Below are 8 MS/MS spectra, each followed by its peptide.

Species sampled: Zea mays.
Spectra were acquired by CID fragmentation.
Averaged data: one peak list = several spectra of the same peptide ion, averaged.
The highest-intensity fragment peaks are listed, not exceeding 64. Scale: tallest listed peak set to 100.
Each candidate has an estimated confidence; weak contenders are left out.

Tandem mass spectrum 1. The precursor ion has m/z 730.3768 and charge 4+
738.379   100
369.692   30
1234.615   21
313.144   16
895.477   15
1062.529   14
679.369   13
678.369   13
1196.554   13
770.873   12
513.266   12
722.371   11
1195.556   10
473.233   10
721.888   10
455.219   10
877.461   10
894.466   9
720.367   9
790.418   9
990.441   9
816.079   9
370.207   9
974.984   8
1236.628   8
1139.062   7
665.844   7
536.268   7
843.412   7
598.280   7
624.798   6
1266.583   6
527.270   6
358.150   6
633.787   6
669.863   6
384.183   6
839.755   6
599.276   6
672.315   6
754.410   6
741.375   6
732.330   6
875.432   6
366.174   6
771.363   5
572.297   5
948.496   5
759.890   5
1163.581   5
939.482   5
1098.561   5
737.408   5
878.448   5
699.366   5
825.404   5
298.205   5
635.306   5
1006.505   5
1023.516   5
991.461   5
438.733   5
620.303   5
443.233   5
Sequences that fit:
#1 ASATAAVAAEKPTPISSVAN[+0.9840]GEGVPGAHTAGK: high, 90%
Identified fragments:
| m/z | ion |
|---|---|
| 738.379 | y8 |
| 369.692 | y8++ |
| 313.144 | b4-H2O |
| 1062.529 | y12-H2O |
| 1196.554 | y13 iso1 |
| 513.266 | y5 |
| 1195.556 | y13 |
| 473.233 | b6 |
| 455.219 | b6-H2O |
| 894.466 | y10 |
| 720.367 | y8-H2O |
| 816.079 | y26+++ |
| 843.412 | b10 |
| 598.280 | y13++ |
| 624.798 | y14-H2O++ |
| 1266.583 | y14 |
| 633.787 | y14++ |
| 384.183 | b5-H2O |
| 839.755 | y27+++ |
| 875.432 | y19++ |
| 572.297 | b7 |
| 939.482 | b21-H2O++ |
| 825.404 | b10-H2O |
| 1023.516 | y11 |
| 438.733 | y10-H2O++ |

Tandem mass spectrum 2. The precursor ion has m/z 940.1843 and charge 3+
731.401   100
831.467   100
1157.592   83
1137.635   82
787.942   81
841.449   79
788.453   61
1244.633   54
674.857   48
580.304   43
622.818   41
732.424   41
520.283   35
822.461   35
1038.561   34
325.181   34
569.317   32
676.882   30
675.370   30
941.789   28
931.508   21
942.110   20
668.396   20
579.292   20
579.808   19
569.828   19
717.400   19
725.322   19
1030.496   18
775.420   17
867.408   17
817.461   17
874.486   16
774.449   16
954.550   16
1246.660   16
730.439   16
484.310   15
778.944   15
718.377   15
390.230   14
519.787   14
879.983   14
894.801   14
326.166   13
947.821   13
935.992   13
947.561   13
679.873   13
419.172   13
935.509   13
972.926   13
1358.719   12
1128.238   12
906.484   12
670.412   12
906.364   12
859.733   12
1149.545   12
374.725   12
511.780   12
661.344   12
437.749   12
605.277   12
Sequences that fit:
#1 AILVSPSPLC[+57.0215]VPNLLSPENSNILGSVK: high, 90%
Identified fragments:
| m/z | ion |
|---|---|
| 1157.592 | y11 |
| 1137.635 | b11 |
| 841.449 | y16++ |
| 1244.633 | y12 |
| 622.818 | y12++ |
| 1038.561 | b10 |
| 325.181 | internal PNL |
| 931.508 | y9 |
| 668.396 | b7 |
| 579.292 | y11++ |
| 817.461 | y8 |
| 730.439 | y7 |
| 484.310 | b5 |
| 390.230 | y4 |

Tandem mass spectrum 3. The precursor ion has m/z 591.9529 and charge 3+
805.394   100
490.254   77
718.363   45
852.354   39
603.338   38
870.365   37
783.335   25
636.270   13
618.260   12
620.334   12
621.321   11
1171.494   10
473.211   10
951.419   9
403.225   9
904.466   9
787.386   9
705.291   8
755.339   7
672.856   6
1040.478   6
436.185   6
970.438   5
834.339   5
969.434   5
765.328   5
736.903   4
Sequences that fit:
#1 AYHTYFSVSDISEVR: very high, 99%
Identified fragments:
| m/z | ion |
|---|---|
| 805.394 | y7 |
| 490.254 | y4 |
| 718.363 | y6 |
| 852.354 | b7-H2O |
| 603.338 | y5 |
| 870.365 | b7 |
| 783.335 | b6 |
| 636.270 | b5 |
| 618.260 | b5-H2O |
| 1171.494 | b10 |
| 473.211 | b4 |
| 951.419 | b8-H2O |
| 403.225 | y3 |
| 904.466 | y8 |
| 787.386 | y7-H2O |
| 755.339 | a6 |
| 970.438 | b8 iso1 |
| 969.434 | b8 |
| 765.328 | b6-H2O |

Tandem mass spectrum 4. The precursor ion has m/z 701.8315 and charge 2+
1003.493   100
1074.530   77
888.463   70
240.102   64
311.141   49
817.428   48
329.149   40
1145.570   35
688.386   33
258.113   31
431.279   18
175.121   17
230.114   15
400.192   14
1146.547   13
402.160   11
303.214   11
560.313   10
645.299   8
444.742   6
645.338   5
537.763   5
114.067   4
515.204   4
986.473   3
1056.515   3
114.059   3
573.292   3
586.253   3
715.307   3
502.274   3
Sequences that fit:
#1 [+42.0106]-AGSAADAEQEQKR: very high, 99%
Identified fragments:
| m/z | ion |
|---|---|
| 1003.493 | y8 |
| 1074.530 | y9 |
| 888.463 | y7 |
| 240.102 | b3-H2O |
| 311.141 | b4-H2O |
| 817.428 | y6 |
| 329.149 | b4 |
| 1145.570 | y10 |
| 688.386 | y5 |
| 258.113 | b3 |
| 431.279 | y3 |
| 175.121 | y1 |
| 230.114 | a3 |
| 400.192 | b5 |
| 303.214 | y2 |
| 560.313 | y4 |
| 645.299 | y12++ |
| 444.742 | y7++ |
| 537.763 | y9++ |
| 515.204 | b6 |
| 986.473 | y8-NH3 |
| 1056.515 | y9-H2O |
| 114.059 | b1 |
| 573.292 | y10++ |
| 586.253 | b7 |
| 715.307 | b8 |

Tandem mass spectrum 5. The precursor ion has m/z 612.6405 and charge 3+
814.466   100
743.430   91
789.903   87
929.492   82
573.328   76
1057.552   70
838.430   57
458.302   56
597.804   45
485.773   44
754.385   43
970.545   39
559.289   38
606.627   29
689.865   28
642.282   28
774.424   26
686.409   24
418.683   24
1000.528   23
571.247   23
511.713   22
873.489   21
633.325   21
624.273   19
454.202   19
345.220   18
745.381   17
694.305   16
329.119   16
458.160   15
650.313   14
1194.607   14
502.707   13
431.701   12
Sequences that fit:
#1 C[+57.0215]PAELAHGAN[+0.9840]AGLDIAVR: very high, 99%
Identified fragments:
| m/z | ion |
|---|---|
| 814.466 | y8 |
| 743.430 | y7 |
| 789.903 | y16++ |
| 929.492 | y9 |
| 573.328 | y5 |
| 1057.552 | y11 |
| 838.430 | y17++ |
| 458.302 | y4 |
| 597.804 | y12++ |
| 754.385 | y15++ |
| 559.289 | y17+++ |
| 606.627 | prec-H2O+++ |
| 689.865 | y14++ |
| 642.282 | b6 |
| 686.409 | y6 |
| 418.683 | b8++ |
| 1000.528 | y10 |
| 571.247 | b5 |
| 511.713 | b10++ |
| 633.325 | y13++ |
| 624.273 | b6-H2O |
| 454.202 | b9++ |
| 345.220 | y3 |
| 745.381 | y15-H2O++ |
| 329.119 | b3 |
| 458.160 | b4 |
| 1194.607 | y12 |
| 502.707 | b10-H2O++ |

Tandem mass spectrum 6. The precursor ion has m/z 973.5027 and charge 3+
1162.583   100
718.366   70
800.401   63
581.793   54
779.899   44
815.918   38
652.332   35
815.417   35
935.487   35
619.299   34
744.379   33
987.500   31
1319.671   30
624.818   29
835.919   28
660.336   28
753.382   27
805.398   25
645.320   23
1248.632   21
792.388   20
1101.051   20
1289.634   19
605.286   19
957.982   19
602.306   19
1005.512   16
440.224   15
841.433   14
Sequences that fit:
#1 AAITDFVSSLTAAAPAAAQPEPSVATWFK: high, 90%
Identified fragments:
| m/z | ion |
|---|---|
| 718.366 | b7 |
| 800.401 | y15++ |
| 652.332 | y5 |
| 935.487 | y8 |
| 619.299 | b6 |
| 987.500 | b10-H2O |
| 1319.671 | b14 |
| 835.919 | y16++ |
| 805.398 | b8 |
| 645.320 | y11++ |
| 1248.632 | b13 |
| 1101.051 | y22++ |
| 1289.634 | y11 |
| 1005.512 | b10 |

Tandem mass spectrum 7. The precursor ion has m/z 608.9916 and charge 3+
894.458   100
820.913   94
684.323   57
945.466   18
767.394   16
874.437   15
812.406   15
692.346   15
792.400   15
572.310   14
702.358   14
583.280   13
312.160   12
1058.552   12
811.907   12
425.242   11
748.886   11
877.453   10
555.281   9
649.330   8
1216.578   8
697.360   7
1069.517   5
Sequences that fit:
#1 ALGSLSTHLASNTFLVGH: very high, 99%
Identified fragments:
| m/z | ion |
|---|---|
| 820.913 | y16++ |
| 945.466 | y9 |
| 767.394 | b8 |
| 874.437 | y8 |
| 812.406 | y16-NH3++ |
| 692.346 | y13++ |
| 792.400 | y15++ |
| 572.310 | y5 |
| 312.160 | y3 |
| 1058.552 | y10 |
| 811.907 | y16-H2O++ |
| 425.242 | y4 |
| 748.886 | y14++ |
| 877.453 | y17++ |

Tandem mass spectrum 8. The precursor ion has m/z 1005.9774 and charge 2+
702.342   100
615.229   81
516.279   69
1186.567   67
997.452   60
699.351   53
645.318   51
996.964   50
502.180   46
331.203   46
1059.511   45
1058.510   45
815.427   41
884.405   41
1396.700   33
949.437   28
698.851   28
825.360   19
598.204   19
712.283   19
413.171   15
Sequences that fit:
#1 [+42.0106]-AANNSDPIQDQLGEGGAGVR: very high, 99%
Identified fragments:
| m/z | ion |
|---|---|
| 702.342 | y8 |
| 615.229 | b6 |
| 516.279 | y6 |
| 1186.567 | y12 |
| 997.452 | prec-NH3++ |
| 645.318 | y7 |
| 996.964 | prec-H2O++ |
| 331.203 | y3 |
| 1059.511 | y11 iso1 |
| 1058.510 | y11 |
| 815.427 | y9 |
| 1396.700 | y14 |
| 949.437 | y19++ |
| 698.851 | y14++ |
| 825.360 | b8 |
| 598.204 | b6-NH3 |
| 712.283 | b7 |
| 413.171 | b4 |